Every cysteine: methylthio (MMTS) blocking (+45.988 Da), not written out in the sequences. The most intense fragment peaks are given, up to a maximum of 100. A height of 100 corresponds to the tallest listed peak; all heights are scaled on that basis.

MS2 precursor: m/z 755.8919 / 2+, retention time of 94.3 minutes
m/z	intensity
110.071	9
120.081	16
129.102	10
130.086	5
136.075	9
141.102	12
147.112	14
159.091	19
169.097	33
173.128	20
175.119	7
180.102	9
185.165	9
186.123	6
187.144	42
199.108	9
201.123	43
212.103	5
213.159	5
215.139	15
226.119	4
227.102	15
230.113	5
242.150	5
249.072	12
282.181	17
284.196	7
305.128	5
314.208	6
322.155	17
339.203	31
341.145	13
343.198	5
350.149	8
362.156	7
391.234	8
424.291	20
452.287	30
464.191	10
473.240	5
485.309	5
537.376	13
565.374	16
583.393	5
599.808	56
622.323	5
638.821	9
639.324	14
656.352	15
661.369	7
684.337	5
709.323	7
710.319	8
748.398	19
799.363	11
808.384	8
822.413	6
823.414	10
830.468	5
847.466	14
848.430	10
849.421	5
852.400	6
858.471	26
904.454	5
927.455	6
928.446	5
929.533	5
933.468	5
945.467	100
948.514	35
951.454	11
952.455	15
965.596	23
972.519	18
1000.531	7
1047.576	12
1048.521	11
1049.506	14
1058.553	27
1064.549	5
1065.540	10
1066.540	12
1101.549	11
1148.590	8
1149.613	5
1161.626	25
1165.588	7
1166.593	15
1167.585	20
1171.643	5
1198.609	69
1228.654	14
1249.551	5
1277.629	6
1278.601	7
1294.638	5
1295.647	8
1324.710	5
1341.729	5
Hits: {"WYNVTVSPFIER": "90%"}
Modifications: none; Formula: C72H103N17O19; Calculated mass: 1509.7616 Da; Error: +5.0 ppm; Explained intensity: 15%; Cleavages seen: 7 of 11; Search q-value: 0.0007; Protein match: N-myc (and STAT) interactor (Nmi, A0ABK0L347); Neutral mass: 1509.769 Da; Order not fixed by the main ion series: W1-Y2, P8-E11
Marked peaks: {"120.081": "imm F", "136.075": "imm Y", "159.091": "imm W", "175.119": "y1", "322.155": "a2", "350.149": "b2", "464.191": "b3", "661.369": "y5", "748.398": "y6", "847.466": "y7", "948.514": "y8", "1047.576": "y9", "1161.626": "y10"}

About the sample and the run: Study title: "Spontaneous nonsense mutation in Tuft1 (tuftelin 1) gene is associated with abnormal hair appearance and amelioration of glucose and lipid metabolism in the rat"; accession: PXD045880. The biological material was derived from Rattus norvegicus. The study asks how a spontaneous nonsense mutation in the Tuft1 gene, found in the BXH6 recombinant inbred rat strain, affects glucose and lipid metabolism. Liver proteomes of four wild-type and four Tuft1 mutant BXH6 rats were compared by label-free DDA proteomics. Experimental condition: strain: BXH6 recombinant inbred; material: liver; genotype: Tuft1 nonsense mutant. The enzyme used for digestion was trypsin. Spectra were recorded on Orbitrap Exploris 480 using HCD fragmentation.